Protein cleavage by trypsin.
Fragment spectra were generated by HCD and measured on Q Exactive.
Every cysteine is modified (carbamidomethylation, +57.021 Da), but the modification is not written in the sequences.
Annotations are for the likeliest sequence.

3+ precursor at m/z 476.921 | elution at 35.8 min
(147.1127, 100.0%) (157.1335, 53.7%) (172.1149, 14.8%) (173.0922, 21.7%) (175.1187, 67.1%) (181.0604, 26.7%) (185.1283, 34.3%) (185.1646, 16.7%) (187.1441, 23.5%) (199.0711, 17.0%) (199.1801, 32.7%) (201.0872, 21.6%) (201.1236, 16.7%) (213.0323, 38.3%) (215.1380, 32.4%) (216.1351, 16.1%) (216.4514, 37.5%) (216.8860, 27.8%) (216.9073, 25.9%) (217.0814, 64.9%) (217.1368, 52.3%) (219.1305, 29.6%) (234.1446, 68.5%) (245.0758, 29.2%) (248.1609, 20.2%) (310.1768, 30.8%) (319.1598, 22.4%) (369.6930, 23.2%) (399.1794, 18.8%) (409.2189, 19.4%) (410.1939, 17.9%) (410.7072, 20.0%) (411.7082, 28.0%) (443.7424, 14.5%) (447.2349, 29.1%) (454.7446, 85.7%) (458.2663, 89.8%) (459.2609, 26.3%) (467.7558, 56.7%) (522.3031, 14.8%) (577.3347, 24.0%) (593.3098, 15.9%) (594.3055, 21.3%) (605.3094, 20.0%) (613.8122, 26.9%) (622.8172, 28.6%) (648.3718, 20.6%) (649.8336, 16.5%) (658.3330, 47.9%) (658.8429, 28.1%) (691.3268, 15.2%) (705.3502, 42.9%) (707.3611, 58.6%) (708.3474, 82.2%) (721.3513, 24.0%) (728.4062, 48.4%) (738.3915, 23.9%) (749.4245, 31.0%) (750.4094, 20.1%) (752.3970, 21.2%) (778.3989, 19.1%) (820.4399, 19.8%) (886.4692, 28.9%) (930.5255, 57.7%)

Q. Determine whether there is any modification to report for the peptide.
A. None to report.

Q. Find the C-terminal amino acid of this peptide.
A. Lysine (K).

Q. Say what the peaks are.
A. y1 +K (147.1127), y5 (577.3347), y6 +A (648.3718), y7 +T (749.4245), y8 +H (886.4692), y8++ (443.7424), y11++ +ETQ (622.8172), y12++ +A (658.3330), b2 +LA (185.1283), y11-H2O++ (613.8122), a2 (157.1335)

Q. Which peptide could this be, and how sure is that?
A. LAETQHTAPSFVK (prob. 0.99)

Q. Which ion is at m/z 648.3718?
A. The signal at m/z 648.3718 corresponds to y6, namely the last 6 residues (APSFVK), charge 1+.

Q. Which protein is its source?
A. ATP-dependent zinc metalloprotease YME1L1 (YME1L1, A0AAA9TTJ9), residues 183 to 195.

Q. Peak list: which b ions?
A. b2.

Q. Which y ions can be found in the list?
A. y1, y5, y6, y7, y8, y11 and y12.